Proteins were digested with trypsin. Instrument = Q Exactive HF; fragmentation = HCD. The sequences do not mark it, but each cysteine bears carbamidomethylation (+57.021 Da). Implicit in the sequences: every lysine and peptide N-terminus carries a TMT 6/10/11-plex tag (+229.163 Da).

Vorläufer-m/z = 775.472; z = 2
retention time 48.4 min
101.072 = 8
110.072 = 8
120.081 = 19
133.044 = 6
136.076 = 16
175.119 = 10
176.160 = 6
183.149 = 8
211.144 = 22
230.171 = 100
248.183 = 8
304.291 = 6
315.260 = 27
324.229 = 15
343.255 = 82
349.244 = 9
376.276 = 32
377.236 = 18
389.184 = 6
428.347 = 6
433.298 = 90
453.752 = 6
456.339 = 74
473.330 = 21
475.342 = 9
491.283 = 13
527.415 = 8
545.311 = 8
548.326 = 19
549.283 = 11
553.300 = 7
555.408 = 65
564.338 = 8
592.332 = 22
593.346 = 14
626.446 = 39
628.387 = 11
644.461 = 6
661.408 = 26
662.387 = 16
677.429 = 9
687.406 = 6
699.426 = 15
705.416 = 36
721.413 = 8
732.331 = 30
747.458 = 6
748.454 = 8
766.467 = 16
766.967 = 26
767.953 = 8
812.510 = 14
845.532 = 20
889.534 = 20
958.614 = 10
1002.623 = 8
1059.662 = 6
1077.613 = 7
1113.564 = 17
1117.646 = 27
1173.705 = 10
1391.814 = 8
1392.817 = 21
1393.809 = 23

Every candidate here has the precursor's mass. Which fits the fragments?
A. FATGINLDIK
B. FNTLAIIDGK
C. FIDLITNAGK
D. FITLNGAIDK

Final answer: B, FNTLAIIDGK. Matched fragment ions of the b and y series: 3 for A, 15 for B, 5 for C and 3 for D.

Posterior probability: 99%
Annotation: y1 (376.276) | y2 (433.298) | y3 (548.326) | y4 (661.408) | y6 (845.532) | y7 (958.614) | y8 (1059.662) | y9 (1173.705) | b1 (377.236) | b2 (491.283) | b3 (592.332) | b4 (705.416) | b6 (889.534) | b7 (1002.623) | b8 (1117.646) | b4-18 (687.406) | a1 (349.244) | a3 (564.338) | precursor-18^2+ (766.467) | imm F (120.081) | cleaved tag (230.171) | precursor-18^2+ iso1 (766.967)